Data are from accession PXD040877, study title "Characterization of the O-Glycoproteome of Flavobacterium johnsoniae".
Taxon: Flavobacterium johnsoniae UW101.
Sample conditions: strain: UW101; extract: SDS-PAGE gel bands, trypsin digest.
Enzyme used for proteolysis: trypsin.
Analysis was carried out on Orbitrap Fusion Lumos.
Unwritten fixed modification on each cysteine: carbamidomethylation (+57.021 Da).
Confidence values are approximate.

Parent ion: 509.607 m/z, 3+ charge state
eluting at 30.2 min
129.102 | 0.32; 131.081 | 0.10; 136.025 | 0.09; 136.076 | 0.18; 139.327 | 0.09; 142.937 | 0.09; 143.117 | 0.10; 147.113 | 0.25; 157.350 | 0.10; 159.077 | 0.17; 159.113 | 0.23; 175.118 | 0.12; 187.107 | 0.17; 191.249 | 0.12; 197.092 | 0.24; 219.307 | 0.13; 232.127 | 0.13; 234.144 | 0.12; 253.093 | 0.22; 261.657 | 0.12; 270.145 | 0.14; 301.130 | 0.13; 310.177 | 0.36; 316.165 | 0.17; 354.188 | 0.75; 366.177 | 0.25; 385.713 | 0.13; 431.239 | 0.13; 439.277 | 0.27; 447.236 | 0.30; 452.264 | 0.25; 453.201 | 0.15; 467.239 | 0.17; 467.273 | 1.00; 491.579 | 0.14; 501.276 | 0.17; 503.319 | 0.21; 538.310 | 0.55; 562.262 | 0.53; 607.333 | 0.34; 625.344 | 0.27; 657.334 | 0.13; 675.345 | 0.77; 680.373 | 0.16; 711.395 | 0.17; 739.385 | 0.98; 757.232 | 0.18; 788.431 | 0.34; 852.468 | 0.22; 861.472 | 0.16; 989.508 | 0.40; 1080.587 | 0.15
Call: [Delta:H(2)C(2)]-RGNIASNLLDHYK
ID confidence: probable, 85%
Not ruled out: other (unlikely, 15%)
Monoisotopic mass: 1525.8001 Da
Share of listed intensity explained: 70%
Protein's organism: Flavobacterium johnsoniae
Measured neutral mass: 1525.799 Da
Residues the ladder does not order: R1-N3
Ions assigned: 147.113 (y1); 310.177 (y2); 447.236 (y3); 562.262 (y4); 675.345 (y5); 788.431 (y6); 989.508 (y8); 354.188 (b3); 467.273 (b4); 538.310 (b5); 625.344 (b6); 739.385 (b7); 852.468 (b8); 1080.587 (b10); 129.102 (y1-H2O); 657.334 (y5-H2O); 385.713 (y6-H2O++); 607.333 (b6-H2O); 439.277 (a4); 711.395 (a7); 131.081 (internal-AS-CO); 159.077 (internal-AS); 253.093 (internal-DH); 301.130 (internal-HY); 366.177 (internal-LDH); 136.076 (imm. Y)